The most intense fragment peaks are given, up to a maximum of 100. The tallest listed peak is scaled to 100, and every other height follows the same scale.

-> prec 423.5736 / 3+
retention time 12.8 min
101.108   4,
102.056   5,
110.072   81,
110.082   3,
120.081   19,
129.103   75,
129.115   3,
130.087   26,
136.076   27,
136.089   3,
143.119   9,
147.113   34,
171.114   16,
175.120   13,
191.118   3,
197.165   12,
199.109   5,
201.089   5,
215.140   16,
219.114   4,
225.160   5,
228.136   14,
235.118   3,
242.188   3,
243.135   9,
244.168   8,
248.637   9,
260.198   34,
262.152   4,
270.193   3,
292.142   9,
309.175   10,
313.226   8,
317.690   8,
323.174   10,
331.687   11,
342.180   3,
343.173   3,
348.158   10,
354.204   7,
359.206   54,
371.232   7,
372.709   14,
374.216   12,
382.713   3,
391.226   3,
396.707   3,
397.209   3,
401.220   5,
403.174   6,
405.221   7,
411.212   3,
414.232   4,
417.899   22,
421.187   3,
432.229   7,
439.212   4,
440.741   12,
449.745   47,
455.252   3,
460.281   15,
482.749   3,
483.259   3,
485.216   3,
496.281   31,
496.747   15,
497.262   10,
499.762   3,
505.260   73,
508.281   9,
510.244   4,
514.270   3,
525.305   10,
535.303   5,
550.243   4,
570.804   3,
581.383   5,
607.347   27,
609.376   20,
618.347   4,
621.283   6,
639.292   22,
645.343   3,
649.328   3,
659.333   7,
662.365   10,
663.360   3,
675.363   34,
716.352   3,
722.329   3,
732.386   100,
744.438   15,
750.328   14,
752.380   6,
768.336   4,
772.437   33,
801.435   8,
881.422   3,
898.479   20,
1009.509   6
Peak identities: a1+ at 101.108; imm. E at 102.056; imm. H at 110.072; imm. F at 120.081; y1-H2O+ at 129.103; y1-NH3+ at 130.087; y1+ at 147.113; internal-FA-CO at 191.118; internal-AE at 201.089; internal-IE-CO at 215.140; internal-FA at 219.114; b2-NH3+ at 225.160; b2+ at 242.188; internal-IE at 243.135; y2+ at 260.198; internal-PGH at 292.142; b6-NH3++ at 323.174; b6++ at 331.687; internal-FAE at 348.158; b3-NH3+ at 354.204; b3+ at 371.232; y6++ at 372.709; b7-NH3++ at 396.707; internal-IEPG at 397.209; y7++ at 401.220; b7++ at 405.221; parent-NH3+++ at 417.899; internal-EPGH at 421.187; b8-NH3++ at 432.229; internal-PGHF at 439.212; b8++ at 440.741; y8++ at 449.745; y4+ at 460.281; internal-HFAE at 485.216; b9-NH3++ at 496.747; b9++ at 505.260; b5-NH3+ at 508.281; internal-PGHFA at 510.244; y9++ at 514.270; b5+ at 525.305; y10++ at 570.804; y5+ at 607.347; internal-PGHFAE at 639.292; b6-NH3+ at 645.343; b6+ at 662.365; y7+ at 801.435; y8+ at 898.479; b9+ at 1009.509
Top candidate: KIEPGHFAEIK
Assignment confidence: almost certain
Modifications: none
Elemental formula: C59H93N15O16
Calculated monoisotopic mass: 1267.6925 Da
Mass error: +5.1 ppm
Explained intensity: 56%
Bond coverage: 10 of 10
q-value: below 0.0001
Source protein: Propeptide PepSY amd peptidase M4 (DEACI_1129, A0A8S0XAY7)
Residues: 442-452
Neutral mass: 1267.699 Da
Order not shown by the fragments: none
Likely co-fragmented peptide: RIPELYHPSR (3+, m/z 423.24): y1+ at 175.120; y2+ at 262.152; b2+ at 270.193; y3+ at 359.206; b5+ at 609.376; y5+ at 659.333; b6+ at 772.437

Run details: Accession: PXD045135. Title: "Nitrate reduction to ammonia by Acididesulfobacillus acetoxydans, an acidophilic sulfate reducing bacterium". organism=Acididesulfobacillus acetoxydans. Sample conditions: strain: DSM 29876; material: cells; medium: anoxic basal medium with glycerol and yeast extract; time: mid-exponential phase; treatment: sulfate as electron acceptor (20 mM sulfate). Proteins were digested with trypsin. Instrument = Orbitrap Exploris 480; fragmentation = HCD.